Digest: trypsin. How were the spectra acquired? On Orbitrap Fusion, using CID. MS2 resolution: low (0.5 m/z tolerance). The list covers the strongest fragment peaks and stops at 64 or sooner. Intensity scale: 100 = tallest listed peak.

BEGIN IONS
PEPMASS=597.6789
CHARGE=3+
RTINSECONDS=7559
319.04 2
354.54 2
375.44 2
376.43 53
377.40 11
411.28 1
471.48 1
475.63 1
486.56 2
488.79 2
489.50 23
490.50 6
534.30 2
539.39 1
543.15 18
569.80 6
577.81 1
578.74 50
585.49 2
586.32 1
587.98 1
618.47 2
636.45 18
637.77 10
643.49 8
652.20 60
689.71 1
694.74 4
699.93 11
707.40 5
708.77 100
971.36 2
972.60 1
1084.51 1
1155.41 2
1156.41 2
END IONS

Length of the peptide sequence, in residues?
13 amino acid residues.

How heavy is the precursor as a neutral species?
A neutral mass of 1790.015 Da follows from (m/z − 1.00728) × 3.

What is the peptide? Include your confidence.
{"RIESLNEEIAFLK[TMT6plex]": "99%"}

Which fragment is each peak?
376.43 is y1 | 489.50 is y2 | 636.45 is y3 | 319.04 is y3++ | 707.40 is y4 | 971.36 is b8 | 543.15 is b9++ | 1155.41 is b10 | 578.74 is b10++ | 652.20 is b11++ | 708.77 is b12++ | 377.40 is y1 13C | 490.50 is y2 13C | 1156.41 is b10 13C

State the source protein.
Desmin (Des, P31001), residues 227 to 239.

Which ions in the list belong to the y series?
y1, y2, y3 and y4.